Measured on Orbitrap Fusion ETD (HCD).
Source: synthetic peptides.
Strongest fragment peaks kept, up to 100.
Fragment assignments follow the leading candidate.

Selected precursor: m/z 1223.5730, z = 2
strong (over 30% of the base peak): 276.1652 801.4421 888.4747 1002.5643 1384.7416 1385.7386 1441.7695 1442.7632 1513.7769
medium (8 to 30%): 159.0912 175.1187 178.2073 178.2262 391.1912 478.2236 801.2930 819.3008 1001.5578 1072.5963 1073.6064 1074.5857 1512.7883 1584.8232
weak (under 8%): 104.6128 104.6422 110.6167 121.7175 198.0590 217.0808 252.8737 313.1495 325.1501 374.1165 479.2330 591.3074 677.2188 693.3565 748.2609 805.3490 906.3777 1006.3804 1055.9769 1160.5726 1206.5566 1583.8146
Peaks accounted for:
immonium W: 159.0912
y1: 175.1187
internal-SE: 217.0808
y2: 276.1652
internal-PSQ: 313.1495
internal-EDE: 374.1165
y3: 391.1912
y4: 478.2236
y4 13C: 479.2330
y5: 591.3074
y7: 801.4421
y8: 888.4747
y9: 1001.5578
y9 13C: 1002.5643
y10: 1072.5963
y10 13C: 1073.6064
y13: 1384.7416
y14: 1441.7695
y15: 1512.7883
Interpretation: WSSEDEEAAGPSQALSPLLSDTR
Reliability: firm
Mods: none
Formula: C103H160N28O41
Theoretical neutral mass: 2445.1296 Da
Mass error: +0.8 ppm
Explained intensity: 56%
Bonds covered: 12 of 22
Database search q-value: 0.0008